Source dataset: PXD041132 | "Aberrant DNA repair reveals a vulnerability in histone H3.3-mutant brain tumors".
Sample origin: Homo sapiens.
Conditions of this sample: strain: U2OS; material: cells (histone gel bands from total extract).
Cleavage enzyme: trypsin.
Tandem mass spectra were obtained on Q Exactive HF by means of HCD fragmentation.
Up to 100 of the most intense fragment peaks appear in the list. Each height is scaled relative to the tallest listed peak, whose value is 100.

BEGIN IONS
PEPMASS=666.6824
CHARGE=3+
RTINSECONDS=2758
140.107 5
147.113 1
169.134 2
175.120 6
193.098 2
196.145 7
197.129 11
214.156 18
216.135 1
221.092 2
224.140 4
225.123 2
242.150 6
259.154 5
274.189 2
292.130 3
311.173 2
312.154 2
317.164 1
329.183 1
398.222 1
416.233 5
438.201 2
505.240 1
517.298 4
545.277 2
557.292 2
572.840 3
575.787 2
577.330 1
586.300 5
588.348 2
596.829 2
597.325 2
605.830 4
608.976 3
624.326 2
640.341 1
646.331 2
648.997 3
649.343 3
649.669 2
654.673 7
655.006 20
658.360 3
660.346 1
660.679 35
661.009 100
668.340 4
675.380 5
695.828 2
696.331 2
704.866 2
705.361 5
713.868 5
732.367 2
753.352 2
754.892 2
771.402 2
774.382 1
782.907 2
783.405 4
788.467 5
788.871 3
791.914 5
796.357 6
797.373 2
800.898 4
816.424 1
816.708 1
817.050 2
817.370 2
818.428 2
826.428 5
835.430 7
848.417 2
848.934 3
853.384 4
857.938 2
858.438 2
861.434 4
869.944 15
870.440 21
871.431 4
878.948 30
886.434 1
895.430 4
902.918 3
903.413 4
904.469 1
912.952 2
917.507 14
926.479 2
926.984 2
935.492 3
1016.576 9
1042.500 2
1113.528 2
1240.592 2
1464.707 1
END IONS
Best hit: QLSSGVSEIRHTADRWR, probability 99%
Calculated mass: 1997.0191 Da; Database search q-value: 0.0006; Measured neutral mass: 1997.025 Da; Order not fixed by the main ion series: G5-V6, S7-E8, I9-D14, R15-W16
Fragment matches: y1 +R (175.120), y3 +RW (517.298), y3++ (259.154), y9++ (605.830), y11++ +SE (713.868), y13++ +GV (791.914), y14++ +S (835.430), y14+++ (557.292), y15++ +S (878.948), y15+++ (586.300), y16++ +L (935.492), b2 +QL (242.150), b3 +S (329.183), y9-H2O++ (596.829), y9-NH3++ (597.325), y11-H2O++ (704.866), y11-NH3++ (705.361), y12-NH3++ (754.892), y13-H2O++ (782.907), y13-NH3++ (783.405), y14-H2O++ (826.428), y15-H2O++ (869.944), y15-NH3++ (870.440), y16-H2O++ (926.479), y16-NH3++ (926.984), b2-H2O (224.140), b2-NH3 (225.123), b3-H2O (311.173), b3-NH3 (312.154), b14-NH3 (1464.707), b14-H2O++ (732.367), a2 (214.156), precursor-H2O+++ (660.679), precursor-NH3+++ (661.009)